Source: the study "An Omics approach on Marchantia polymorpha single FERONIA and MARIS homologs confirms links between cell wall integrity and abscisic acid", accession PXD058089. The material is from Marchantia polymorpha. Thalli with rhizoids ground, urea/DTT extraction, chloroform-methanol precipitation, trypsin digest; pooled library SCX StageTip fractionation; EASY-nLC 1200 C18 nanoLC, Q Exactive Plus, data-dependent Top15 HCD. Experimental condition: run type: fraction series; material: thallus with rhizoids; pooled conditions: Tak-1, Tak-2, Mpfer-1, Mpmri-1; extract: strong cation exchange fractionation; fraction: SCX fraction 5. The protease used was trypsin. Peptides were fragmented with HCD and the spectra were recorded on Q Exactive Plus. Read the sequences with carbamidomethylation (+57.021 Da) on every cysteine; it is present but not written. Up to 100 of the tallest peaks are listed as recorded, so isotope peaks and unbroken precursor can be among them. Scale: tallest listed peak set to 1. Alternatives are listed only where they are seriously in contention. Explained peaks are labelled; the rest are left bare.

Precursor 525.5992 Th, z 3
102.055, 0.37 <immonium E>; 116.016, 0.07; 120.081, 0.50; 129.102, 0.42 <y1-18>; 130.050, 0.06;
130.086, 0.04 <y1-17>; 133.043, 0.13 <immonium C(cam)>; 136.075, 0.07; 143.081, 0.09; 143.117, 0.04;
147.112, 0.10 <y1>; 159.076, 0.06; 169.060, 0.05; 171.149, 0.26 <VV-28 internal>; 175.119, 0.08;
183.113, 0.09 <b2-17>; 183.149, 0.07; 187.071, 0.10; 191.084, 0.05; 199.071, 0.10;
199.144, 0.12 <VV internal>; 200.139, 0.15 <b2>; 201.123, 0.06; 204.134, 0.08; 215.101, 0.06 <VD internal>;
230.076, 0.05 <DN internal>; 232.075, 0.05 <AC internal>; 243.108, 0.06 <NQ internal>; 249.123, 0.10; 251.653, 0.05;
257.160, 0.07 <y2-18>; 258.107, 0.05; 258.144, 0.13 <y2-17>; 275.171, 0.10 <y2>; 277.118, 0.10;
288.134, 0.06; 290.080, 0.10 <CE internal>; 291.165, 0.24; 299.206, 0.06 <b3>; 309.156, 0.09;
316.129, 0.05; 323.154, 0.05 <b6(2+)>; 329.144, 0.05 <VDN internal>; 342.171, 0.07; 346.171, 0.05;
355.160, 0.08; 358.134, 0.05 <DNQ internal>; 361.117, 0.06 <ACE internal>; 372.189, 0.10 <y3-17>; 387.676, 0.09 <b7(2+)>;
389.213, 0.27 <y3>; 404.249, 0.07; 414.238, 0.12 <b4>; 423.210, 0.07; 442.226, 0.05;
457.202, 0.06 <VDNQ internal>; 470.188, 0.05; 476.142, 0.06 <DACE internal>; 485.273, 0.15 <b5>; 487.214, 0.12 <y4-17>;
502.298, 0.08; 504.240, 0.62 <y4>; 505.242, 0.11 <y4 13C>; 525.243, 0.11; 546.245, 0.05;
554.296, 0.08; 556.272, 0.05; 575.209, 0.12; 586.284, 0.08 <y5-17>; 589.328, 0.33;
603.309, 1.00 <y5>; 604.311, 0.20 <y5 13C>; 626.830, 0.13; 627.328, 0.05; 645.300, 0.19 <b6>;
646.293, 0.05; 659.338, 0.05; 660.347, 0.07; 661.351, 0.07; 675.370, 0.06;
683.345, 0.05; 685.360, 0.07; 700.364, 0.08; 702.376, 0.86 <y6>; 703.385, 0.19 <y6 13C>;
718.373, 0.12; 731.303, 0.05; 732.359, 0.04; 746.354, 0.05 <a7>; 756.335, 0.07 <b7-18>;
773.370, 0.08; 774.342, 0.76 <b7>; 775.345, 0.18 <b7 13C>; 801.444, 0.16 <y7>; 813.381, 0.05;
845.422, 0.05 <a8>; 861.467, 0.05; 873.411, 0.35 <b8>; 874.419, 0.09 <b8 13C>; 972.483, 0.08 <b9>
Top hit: AKVDACEVVVDNQK (prob. 0.99)
Calculated monoisotopic mass: 1573.7770 Da; Error: -0.8 ppm; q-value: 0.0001; Observed mass: 1573.776 Da; Stretches of unproven order: A1-K2
Probable second peptide in the scan: EGFEGQISGK, charge 2, m/z 526.26; its peaks: b2 187.071, y2 204.134, y3 291.165, y4 404.249, y6 589.328, y7 718.373